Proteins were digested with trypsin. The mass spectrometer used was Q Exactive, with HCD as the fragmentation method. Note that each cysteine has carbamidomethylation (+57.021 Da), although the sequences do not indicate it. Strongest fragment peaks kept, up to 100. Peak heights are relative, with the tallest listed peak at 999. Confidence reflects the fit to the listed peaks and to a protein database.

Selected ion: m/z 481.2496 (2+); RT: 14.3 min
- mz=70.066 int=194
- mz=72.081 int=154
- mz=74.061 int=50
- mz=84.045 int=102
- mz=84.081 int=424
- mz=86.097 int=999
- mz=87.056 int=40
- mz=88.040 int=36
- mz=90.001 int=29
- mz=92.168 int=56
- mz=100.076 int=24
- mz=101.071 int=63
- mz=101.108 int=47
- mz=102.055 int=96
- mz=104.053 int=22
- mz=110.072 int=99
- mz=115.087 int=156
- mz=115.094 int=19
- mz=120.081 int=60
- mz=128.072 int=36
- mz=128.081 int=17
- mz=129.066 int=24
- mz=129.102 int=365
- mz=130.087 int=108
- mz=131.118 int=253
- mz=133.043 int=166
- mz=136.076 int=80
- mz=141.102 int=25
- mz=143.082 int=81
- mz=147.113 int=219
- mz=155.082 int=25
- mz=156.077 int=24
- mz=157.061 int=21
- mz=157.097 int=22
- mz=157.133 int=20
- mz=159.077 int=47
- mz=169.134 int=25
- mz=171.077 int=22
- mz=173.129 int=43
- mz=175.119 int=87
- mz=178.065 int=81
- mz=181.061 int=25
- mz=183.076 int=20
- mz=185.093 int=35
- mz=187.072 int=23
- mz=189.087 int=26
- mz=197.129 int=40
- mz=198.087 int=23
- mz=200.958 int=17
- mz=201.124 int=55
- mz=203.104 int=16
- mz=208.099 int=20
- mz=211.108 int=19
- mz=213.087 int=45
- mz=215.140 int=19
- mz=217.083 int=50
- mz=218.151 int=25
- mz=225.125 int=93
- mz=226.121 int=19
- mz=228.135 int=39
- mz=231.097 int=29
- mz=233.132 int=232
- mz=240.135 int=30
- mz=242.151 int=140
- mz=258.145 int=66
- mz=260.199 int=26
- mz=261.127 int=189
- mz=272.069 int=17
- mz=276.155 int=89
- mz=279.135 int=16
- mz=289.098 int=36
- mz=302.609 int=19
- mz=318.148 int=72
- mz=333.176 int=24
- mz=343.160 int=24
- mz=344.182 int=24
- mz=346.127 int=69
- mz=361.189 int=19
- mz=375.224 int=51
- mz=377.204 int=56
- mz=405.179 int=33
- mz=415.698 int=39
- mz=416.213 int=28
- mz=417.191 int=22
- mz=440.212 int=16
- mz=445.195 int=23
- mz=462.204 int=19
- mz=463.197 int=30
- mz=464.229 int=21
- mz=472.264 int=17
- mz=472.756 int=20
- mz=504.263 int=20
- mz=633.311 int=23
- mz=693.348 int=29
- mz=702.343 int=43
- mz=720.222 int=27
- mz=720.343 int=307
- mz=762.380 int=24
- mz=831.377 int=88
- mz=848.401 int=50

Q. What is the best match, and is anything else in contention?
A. LQSEEVEK
How sure: 0.99
Competing matches: none found

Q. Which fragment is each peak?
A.
ion	m/z
imm(V)	72.081
imm(E-H2O)	84.045
imm(K-NH3)	84.081
imm(L/I)	86.097
imm(Q)	101.071
imm(K)	101.108
imm(E)	102.055
y_1-H2O	129.102
y_1-NH3	130.087
y_1	147.113
b_2-NH3	225.125
b_2	242.151
y_2-H2O	258.145
y_2	276.155
int SEE	346.127
y_3	375.224
y_7-H2O++	415.698
b_4-H2O	440.212
int SEEV	445.195
y_4	504.263
y_5	633.311
y_6	720.343
y_7-NH3	831.377
y_7	848.401